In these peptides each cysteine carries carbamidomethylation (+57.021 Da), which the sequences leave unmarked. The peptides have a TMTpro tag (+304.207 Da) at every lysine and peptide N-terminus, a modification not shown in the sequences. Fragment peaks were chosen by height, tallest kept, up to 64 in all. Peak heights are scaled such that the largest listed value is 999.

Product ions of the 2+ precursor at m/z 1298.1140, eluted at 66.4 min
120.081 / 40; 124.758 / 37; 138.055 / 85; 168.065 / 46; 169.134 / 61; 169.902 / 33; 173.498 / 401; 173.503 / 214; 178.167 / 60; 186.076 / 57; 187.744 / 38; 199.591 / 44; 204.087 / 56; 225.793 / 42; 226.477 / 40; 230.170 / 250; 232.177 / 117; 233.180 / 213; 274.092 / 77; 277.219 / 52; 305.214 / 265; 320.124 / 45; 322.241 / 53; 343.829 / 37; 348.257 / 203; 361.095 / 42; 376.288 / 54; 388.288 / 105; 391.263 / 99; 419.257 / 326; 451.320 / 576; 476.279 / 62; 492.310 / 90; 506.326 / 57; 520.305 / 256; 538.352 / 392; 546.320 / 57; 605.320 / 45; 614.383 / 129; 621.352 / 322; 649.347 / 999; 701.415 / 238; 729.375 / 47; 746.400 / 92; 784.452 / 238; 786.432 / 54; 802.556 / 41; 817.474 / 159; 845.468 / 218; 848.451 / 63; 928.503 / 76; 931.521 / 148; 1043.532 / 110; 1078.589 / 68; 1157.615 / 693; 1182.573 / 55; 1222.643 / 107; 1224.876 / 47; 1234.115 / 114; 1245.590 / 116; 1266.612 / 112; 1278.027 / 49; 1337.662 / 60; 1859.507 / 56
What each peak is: y1 +K at 451.320, y2 +S at 538.352, y3 +Y at 701.415, y4 +M(+15.99) at 848.451, b1 +N at 419.257, b2 +T at 520.305, b3 +E at 649.347, b4 +P at 746.400, b5 +V at 845.468, y4-CH4SO at 784.452, y5-CH4SO at 931.521, y6-CH4SO at 1078.589, y8-CH4SO at 1222.643, y9-CH4SO at 1337.662, b4-NH3 at 729.375, b6-CH4SO at 928.503, b7-CH4SO at 1043.532, b9-CH4SO at 1245.590, a1 at 391.263, a2 at 492.310, a3 at 621.352, a5 at 817.474, imm F at 120.081, whole tag at 305.214
Likeliest peptide: NTEPVM(+15.99)DSDGSFFM(+15.99)YSK
Est. probability: 99%
Modified residues: oxidation on M6 and oxidation on M14
Chemical formula: C101[13C]14H173N21[15N]4O38S2
Theoretical neutral mass: 2594.2166 Da
Error: -1.2 ppm
Bond coverage: 9 of 16
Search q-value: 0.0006
Precursor neutral mass: 2594.213 Da
Residues the ladder does not order: M6-F13

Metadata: The sample under study is from Rattus norvegicus. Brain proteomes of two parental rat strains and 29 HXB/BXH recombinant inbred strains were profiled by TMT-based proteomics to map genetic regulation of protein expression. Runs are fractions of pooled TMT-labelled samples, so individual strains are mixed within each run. Sample details: material: whole brain. Enzyme used for proteolysis: trypsin. Fragment spectra were generated by HCD and measured on Orbitrap Fusion.